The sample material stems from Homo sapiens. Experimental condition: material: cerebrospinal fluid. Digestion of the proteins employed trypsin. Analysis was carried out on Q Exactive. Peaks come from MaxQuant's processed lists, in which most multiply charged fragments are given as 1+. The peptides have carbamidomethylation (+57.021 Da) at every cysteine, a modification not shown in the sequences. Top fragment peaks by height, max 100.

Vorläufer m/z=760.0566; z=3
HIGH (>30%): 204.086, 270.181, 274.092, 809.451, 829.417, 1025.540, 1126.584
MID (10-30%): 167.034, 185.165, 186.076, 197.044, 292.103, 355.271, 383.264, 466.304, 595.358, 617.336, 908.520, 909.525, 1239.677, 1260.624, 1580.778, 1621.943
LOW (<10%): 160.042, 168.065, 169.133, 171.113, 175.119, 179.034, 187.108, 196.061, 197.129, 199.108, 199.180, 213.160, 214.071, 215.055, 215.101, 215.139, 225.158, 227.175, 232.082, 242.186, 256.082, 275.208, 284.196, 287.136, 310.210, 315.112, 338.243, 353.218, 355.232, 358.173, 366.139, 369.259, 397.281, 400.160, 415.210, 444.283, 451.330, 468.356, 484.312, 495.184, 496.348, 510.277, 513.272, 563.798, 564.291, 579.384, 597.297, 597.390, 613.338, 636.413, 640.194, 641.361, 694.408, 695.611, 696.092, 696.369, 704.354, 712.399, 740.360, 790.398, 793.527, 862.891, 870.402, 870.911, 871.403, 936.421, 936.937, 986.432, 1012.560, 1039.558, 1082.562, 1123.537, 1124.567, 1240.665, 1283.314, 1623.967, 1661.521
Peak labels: 175.119: y1 +R; 617.336: y6; 829.417: y8 +PD; 415.210: y8++; 1025.540: y10 +PV; 513.272: y10++; 1126.584: y11 +T; 563.798: y11++; 1239.677: y12 +I; 171.113: b2 +LG; 270.181: b3 +V; 383.264: b4 +L; 496.348: b5 +I; 597.390: b6 +T; 793.527: b8 +PV; 358.173: y7-NH3++; 579.384: b6-H2O; 242.186: a3; 355.271: a4; 468.356: a5; 168.065: ox HexNAc-2H2O; 186.076: ox HexNAc-H2O; 204.086: ox HexNAc; 274.092: ox NeuAc-H2O; 292.103: ox NeuAc; 366.139: ox HexHexNAc; 1621.943: Y0; 169.133: int PV-CO; 185.165: int VL-CO; 197.129: int PV; 199.108: int TP; 199.180: int LI-CO; 213.160: int VL; 215.139: int IT; 227.175: int LI
Candidate: LGVLITPVPDAQAATR with O-linked sugar of composition HexNAc1Hex1NeuAc1 (+656.228 Da); the site is not settled (confidence 90%)
Observed mass: 2277.148 Da